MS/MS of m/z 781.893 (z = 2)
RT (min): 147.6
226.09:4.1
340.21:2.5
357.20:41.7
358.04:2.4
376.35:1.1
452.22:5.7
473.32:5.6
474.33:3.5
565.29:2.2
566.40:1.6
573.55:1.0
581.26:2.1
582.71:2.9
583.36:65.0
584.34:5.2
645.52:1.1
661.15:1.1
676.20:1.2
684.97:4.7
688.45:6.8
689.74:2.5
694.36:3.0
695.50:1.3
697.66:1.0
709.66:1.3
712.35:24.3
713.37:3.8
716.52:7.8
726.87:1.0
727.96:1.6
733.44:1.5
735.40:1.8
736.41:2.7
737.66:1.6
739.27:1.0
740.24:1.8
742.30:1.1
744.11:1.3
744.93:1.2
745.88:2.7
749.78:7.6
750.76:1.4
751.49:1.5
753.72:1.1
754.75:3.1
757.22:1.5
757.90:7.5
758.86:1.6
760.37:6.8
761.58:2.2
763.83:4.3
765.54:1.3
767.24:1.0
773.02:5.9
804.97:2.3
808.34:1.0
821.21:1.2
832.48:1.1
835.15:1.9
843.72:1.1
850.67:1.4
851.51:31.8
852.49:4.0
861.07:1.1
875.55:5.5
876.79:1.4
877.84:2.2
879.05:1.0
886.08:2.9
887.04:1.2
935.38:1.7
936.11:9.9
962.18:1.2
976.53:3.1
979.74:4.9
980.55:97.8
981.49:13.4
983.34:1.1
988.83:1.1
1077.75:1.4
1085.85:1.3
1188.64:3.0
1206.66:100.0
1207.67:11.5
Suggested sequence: (tmt)-EDTLYEPEPQI
Assignment confidence: 99%
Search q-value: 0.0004 | From protein: Inositol polyphosphate 5-phosphatase K (Inpp5k, Q8C5L6) | Protein positions: 458-468 | Taxon: Mus musculus | Measured neutral mass: 1561.771 Da
Assigned peaks:
357.20 y3
583.36 y5
712.35 y6
875.55 y7
474.33 b2
688.45 b4
851.51 b5
980.55 b6
1206.66 b8
340.21 y3-NH3
565.29 y5-H2O
694.36 y6-H2O
1188.64 b8-H2O
773.02 precursor-H2O++
358.04 y3 isotope
584.34 y5 isotope
695.50 y6-H2O isotope
713.37 y6 isotope
852.49 b5 isotope
981.49 b6 isotope
1207.67 b8 isotope

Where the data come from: The analysed material came from Mus musculus. Digested with trypsin. Fragmentation was carried out by CID, with Orbitrap Fusion Lumos as the instrument. MS2 resolution: low (0.5 m/z tolerance).